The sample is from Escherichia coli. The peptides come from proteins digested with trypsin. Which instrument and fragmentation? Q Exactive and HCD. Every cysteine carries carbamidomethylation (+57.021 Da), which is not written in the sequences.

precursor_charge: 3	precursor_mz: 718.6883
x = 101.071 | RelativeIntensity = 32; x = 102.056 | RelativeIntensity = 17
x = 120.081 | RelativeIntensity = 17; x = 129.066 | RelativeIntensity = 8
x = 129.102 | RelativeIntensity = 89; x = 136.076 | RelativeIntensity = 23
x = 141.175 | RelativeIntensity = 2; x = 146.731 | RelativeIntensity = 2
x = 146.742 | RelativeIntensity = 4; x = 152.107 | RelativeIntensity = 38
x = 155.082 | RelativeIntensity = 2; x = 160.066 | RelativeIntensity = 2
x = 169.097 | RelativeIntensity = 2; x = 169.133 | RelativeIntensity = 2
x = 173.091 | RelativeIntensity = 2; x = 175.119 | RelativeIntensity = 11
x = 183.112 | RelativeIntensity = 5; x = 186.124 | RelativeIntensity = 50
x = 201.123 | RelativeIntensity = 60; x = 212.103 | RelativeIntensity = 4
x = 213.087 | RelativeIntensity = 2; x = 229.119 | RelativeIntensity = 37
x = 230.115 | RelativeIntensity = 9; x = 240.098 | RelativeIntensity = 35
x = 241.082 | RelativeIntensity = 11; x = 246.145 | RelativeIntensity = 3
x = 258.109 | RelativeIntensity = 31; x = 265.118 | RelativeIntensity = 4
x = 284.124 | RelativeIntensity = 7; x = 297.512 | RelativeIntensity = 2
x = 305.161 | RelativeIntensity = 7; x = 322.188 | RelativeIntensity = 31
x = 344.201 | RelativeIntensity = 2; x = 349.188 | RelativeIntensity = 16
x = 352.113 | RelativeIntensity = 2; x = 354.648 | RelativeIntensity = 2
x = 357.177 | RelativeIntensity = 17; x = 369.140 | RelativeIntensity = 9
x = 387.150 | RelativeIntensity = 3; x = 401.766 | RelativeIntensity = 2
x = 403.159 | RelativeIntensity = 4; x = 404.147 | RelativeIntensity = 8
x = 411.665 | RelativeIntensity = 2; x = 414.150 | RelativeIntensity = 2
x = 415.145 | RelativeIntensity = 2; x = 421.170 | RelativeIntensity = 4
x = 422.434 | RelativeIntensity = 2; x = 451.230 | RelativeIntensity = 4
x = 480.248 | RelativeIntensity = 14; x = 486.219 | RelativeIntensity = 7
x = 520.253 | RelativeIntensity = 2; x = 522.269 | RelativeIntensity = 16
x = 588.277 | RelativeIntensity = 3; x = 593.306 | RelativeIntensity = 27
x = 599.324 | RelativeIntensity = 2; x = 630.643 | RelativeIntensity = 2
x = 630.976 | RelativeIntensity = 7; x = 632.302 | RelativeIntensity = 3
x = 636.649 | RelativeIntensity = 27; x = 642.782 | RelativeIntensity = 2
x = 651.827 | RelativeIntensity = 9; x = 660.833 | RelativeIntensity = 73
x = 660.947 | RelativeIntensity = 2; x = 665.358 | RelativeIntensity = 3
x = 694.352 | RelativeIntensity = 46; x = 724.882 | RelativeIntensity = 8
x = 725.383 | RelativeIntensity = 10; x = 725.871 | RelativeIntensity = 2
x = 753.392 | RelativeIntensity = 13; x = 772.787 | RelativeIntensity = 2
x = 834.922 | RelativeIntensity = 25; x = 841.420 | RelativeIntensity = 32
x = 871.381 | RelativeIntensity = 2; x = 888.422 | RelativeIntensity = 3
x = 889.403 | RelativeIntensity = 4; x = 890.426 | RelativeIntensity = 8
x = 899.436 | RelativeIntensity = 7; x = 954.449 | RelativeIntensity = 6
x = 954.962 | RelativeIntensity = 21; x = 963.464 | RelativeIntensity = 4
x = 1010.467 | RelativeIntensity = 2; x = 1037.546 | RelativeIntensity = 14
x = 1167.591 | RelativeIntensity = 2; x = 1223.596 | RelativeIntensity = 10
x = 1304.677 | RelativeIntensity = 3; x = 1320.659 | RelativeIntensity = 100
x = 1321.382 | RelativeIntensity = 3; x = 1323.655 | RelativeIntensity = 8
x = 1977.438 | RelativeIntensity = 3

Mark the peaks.
101.071 imm Q, 102.056 imm E, 120.081 imm F, 136.076 imm Y, 155.082 int PG, 173.091 int TA, 175.119 y1+, 186.124 int GK, 201.123 a2+, 229.119 b2+, 230.115 int EQ-CO, 240.098 int EQ-H2O, 258.109 int EQ, 284.124 int PGE, 305.161 y2-NH3+, 322.188 y2+, 349.188 int YGK, 357.177 b3+, 369.140 int EQE-H2O, 387.150 int EQE, 403.159 int QEY-H2O, 421.170 int QEY, 451.230 y3+, 480.248 int PGEK[Crotonyl], 486.219 b4+, 522.269 y4+, 593.306 y5+, 651.827 y11-H2O++, 660.833 y11++, 694.352 y6+, 724.882 y12++, 725.383 y12++ 13C, 753.392 y13++, 834.922 y14++, 841.420 y7+, 899.436 y15++, 954.962 y16-NH3++, 1037.546 y8+, 1223.596 y10+, 1320.659 y11+

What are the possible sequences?
VEQEYGKPGEK[Crotonyl]FTAAEFR
Reliability: 99%
Also possible: none close

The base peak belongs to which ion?
m/z 1320.659 is y11+: the last 11 residues (PGEKFTAAEFR), charge 1+.

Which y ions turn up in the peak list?
y1, y2, y3, y4, y5, y6, y7, y8, y10, y11, y12, y13, y14 and y15.

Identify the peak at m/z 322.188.
m/z 322.188 is identified as y2+, representing the last 2 residues (FR), charge 1+.